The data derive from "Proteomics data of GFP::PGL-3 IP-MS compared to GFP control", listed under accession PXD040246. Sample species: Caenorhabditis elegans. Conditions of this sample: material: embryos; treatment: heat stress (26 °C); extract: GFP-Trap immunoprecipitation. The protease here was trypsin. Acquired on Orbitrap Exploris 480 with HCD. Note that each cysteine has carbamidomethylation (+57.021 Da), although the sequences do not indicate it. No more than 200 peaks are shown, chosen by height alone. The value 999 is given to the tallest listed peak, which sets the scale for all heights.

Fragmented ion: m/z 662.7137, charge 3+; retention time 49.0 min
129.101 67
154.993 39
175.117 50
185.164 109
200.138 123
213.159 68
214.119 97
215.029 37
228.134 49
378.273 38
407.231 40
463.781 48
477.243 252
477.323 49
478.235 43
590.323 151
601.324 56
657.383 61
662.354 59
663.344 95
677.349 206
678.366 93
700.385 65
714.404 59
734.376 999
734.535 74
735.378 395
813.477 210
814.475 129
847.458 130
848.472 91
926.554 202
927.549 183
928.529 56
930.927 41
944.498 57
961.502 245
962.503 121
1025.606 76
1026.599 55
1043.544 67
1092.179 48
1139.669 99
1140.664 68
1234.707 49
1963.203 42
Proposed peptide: LVKEETLLVNIGSLSTGGR [0.99]
Modified residues: none | Error: +1.8 ppm | Bonds covered: 11 of 18 | Source protein: protein-synthesizing GTPase (eif-2gamma, Q95XR0) | Location: 397-415 | Measured neutral mass: 1985.119 Da
Fragment assignments:
175.117,y(1)+
185.164,a(2)+
200.138,internal NI-CO
213.159,b(2)+
214.119,internal VN
228.134,internal NI
407.231,b(7)++
463.781,b(8)++
477.243,y(5)+
590.323,y(6)+
677.349,y(7)+
700.385,b(6)+
734.376,y(8)+
735.378,y(8)+ 13C
813.477,b(7)+
814.475,b(7)+ 13C
847.458,y(9)+
926.554,b(8)+
927.549,b(8)+ 13C
961.502,y(10)+
962.503,y(10)+ 13C
1025.606,b(9)+
1043.544,y(11)-NH3+
1139.669,b(10)+
1140.664,b(10)+ 13C